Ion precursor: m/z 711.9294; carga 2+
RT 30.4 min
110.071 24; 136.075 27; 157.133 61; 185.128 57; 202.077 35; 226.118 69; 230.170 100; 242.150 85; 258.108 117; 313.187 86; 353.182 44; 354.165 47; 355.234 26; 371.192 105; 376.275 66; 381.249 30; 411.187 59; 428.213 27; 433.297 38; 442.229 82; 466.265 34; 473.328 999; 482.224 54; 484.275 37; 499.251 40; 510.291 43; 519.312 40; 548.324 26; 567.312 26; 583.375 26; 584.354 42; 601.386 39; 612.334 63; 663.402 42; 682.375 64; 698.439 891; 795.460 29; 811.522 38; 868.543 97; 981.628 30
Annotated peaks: y2 473.328, y4 698.439, int(QE) 258.108, int(LQE) 371.192, intact tag 230.170, y6 868.543, b3 313.187, int(LQ) 242.150, b4 442.229, int(PQ) 226.118, y1 376.275, b6 612.334, a2 157.133, b2 185.128, int(LQE-H2O) 353.182, y3-NH3 584.354, y3 601.386, y5 811.522, int(LQEL) 484.275, int(LGIP) 381.249, y7 981.628, int(QELG) 428.213, y3-H2O 583.375
Best candidate: ALQELGIPQPK[+229.1629] 99%
Modified residues: a TMT 6/10/11-plex tag on K11
Chemical formula: C62[13C]4H112N15[15N]O18
Theoretical neutral mass: 1421.8445 Da
Precursor error: -0.2 ppm
Explained intensity: 83%
Observed mass: 1421.844 Da

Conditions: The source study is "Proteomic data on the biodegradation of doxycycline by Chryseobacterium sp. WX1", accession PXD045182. The sample was taken from Chryseobacterium sp. P567. The sample: strain: WX1; material: cells; time: 24 h; medium: doxycycline degradation medium. Digestion of the proteins employed trypsin. The instrument in this experiment was Orbitrap Exploris 480; ions were fragmented by HCD.